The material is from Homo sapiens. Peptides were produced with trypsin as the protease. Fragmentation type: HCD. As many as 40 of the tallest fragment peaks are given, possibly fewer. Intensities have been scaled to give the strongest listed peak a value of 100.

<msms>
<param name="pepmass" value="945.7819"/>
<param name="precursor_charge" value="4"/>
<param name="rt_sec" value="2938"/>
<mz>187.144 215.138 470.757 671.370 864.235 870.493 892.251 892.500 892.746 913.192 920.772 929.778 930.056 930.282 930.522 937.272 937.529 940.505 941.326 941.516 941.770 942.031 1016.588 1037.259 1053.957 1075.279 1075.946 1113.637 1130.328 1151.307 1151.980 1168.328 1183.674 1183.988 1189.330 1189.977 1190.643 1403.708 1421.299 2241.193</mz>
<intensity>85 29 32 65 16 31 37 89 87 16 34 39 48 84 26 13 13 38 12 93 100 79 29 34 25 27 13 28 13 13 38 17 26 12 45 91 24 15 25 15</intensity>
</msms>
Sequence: TLNNDIM(ox)LIKLSSRAVINARVSTISLPTAPPATGTK [uncertain]
Interpreted peaks: 187.14: a2; 215.14: b2; 470.76: y10++; 671.37: y7; 892.25: y34++++; 892.50: y34++++ isotope; 892.75: y34++++ 2nd isotope; 929.78: prec-CH4SO++++; 940.51: y10; 941.52: y19++; 1151.31: y33+++; 1189.33: y34+++